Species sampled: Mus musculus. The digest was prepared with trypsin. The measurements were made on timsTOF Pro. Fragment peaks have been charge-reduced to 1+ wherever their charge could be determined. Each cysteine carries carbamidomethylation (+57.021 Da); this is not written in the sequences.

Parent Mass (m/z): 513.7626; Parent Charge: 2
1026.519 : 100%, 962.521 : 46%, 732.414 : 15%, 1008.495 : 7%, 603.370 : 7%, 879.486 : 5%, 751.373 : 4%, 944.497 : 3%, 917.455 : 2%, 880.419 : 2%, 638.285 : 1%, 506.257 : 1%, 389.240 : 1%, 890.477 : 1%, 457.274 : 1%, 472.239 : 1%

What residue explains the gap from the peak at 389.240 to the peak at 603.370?
The observed gap, 214.130, agrees with the residue mass of lysine (K) with hydroxyisobutyrylation, 214.132.

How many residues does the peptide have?
Peptide length = 7 residues.

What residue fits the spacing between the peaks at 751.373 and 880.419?
Subtraction gives 129.046, which matches the residue mass of glutamate (E) (129.043).

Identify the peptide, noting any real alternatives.
1) M(ox)FEK(hib)LEK	90%

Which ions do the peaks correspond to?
{"y3+": 389.24, "y4+": 603.37, "b4+": 638.29, "y5+": 732.41, "b5+": 751.37, "y6+": 879.49, "b6+": 880.42, "parent+": 1026.52}

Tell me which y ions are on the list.
y3, y4, y5 and y6.